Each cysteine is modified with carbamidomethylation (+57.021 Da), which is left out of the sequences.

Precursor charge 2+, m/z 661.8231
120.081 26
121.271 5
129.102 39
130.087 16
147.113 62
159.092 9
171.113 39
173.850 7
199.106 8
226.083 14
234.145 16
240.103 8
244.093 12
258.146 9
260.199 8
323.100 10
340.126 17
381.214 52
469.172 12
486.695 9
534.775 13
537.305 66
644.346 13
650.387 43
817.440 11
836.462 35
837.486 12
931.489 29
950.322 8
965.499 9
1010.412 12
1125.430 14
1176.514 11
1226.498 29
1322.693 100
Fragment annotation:
- 147.113: y1 +K
- 234.145: y2 +S
- 381.214: y3 +F
- 537.305: y5 +GV
- 650.387: y6 +I
- 836.462: y7 +W
- 965.499: y8 +E
- 244.093: b2 +EN
- 129.102: y1-H2O
- 130.087: y1-NH3
- 226.083: b2-H2O
- 340.126: b3-H2O
- 469.172: b4-H2O
- 171.113: internal-IG
- 120.081: immonium F
- 159.092: immonium W
Hits:
1) ENNEWIGVFSK | almost certain
PTMs: none
Formula: C60H87N15O19
Calculated mass: 1321.6303 Da
Share of listed intensity explained: 60%
Backbone bonds with an ion: 8 of 10
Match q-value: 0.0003
Source protein: N-glycosylase/DNA lyase (LOC113493672, A0A7E5VGT8)
Position in protein: 32-42
Species: Trichoplusia ni

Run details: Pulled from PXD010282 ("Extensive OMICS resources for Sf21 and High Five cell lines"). The study covers Spodoptera frugiperda and Trichoplusia ni. The sample: strain: High Five; material: cells; extract: tryptic peptides, high pH reversed-phase prefractionated; method: MaxQuant Andromeda peak list, HCD FTMS. Protein cleavage by trypsin. Where isotope peaks gave a fragment's charge, it was converted to its singly charged m/z.